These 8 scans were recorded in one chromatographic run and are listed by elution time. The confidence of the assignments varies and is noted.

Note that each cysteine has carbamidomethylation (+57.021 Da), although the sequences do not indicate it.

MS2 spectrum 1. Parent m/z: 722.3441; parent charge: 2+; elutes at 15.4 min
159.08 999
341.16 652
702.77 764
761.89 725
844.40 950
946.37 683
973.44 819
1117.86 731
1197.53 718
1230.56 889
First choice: VNGSIESNQPNER (0.90)
Mass error: -0.9 ppm; Explained intensity: 34%
Fragment assignments: 844.40 [y7+], 1230.56 [y11+], 973.44 [y8+]

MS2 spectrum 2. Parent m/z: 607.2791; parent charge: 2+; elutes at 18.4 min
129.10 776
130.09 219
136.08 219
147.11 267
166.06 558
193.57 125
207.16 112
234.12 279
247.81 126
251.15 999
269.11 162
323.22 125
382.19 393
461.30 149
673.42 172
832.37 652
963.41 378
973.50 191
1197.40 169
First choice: IHMPTDEENK (0.90)
Mass error: -0.7 ppm; Explained intensity: 63%
Fragment assignments: 251.15 [b2+], 129.10 [y1-H2O+], 832.37 [y7+], 382.19 [b3+], 963.41 [y8+], 147.11 [y1+], 130.09 [y1-NH3+], 269.11 [internal HM]

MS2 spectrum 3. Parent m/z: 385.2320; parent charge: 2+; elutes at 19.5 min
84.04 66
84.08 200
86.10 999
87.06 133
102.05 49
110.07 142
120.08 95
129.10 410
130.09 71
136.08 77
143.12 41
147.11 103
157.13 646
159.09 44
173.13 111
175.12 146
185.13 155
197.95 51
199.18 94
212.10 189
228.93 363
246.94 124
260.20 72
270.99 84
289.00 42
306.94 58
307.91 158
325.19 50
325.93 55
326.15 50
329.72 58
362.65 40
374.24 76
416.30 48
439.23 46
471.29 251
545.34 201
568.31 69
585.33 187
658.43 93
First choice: ALNPNLK (0.90)
Mass error: +0.1 ppm; Explained intensity: 62%
Fragment assignments: 86.10 [immonium L/I], 157.13 [a2+], 129.10 [y1-H2O+], 471.29 [y4+], 84.08 [immonium K-NH3], 212.10 [internal NP], 585.33 [y5+], 185.13 [b2+], 87.06 [immonium N], 147.11 [y1+], 374.24 [y3+], 260.20 [y2+], 130.09 [y1-NH3+], 568.31 [y5-NH3+], 326.15 [internal NPN], 325.19 [internal LNP], 439.23 [internal LNPN]

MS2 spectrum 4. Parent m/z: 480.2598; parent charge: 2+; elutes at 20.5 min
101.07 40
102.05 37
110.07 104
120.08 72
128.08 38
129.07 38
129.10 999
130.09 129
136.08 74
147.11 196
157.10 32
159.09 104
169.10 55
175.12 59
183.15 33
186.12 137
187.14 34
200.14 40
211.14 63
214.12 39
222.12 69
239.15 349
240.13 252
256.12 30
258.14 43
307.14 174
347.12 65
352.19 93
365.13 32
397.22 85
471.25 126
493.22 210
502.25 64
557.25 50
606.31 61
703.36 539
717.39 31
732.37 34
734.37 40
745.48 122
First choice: QKPLWCK (0.90)
Mass error: -0.8 ppm; Explained intensity: 74%
Fragment assignments: 129.10 [y1-H2O+], 703.36 [y5+], 239.15 [b2-H2O+], 240.13 [b2-NH3+], 493.22 [y3+], 147.11 [y1+], 307.14 [y2+], 130.09 [y1-NH3+], 471.25 [precursor-H2O++], 159.09 [immonium W], 352.19 [y5++], 397.22 [internal PLW], 347.12 [internal WC], 211.14 [internal PL], 606.31 [y4+], 557.25 [internal PLWC], 101.07 [a1+], 183.15 [internal PL-CO]

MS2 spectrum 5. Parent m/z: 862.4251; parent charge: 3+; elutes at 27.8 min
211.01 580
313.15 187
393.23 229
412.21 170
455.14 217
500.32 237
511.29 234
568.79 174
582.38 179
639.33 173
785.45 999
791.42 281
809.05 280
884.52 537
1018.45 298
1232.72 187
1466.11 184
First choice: KEEGMDNTINNNNNIVPTNVVQK (0.60)
Fragment assignments: 785.45 [y7+], 884.52 [y8+], 1018.45 [b9+], 511.29 [internal PTNVV], 393.23 [y7++], 313.15 [internal PTN]

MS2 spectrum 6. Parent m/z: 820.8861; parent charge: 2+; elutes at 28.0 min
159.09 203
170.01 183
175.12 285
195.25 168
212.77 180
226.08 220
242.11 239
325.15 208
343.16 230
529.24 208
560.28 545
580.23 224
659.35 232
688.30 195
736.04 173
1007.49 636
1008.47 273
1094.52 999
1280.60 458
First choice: no confident match

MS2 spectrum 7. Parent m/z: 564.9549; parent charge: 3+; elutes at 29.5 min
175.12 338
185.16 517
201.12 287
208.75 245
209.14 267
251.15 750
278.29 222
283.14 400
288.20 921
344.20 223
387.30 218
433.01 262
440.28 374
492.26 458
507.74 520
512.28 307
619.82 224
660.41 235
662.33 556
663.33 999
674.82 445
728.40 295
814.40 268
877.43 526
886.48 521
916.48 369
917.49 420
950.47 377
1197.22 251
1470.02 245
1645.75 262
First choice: unassigned

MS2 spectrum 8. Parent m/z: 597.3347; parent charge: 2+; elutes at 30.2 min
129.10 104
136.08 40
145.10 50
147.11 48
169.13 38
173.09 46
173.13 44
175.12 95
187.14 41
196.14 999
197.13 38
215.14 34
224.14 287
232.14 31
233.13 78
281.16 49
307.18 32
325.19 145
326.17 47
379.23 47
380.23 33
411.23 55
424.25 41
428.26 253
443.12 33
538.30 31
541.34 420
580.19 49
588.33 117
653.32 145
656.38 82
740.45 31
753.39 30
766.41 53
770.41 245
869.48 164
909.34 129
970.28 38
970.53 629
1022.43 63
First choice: none found

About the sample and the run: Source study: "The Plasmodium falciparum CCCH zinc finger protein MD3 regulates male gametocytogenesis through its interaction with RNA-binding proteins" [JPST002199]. Experimental condition: organism: Plasmodium falciparum. Protease: trypsin. The fragmentation method was HCD.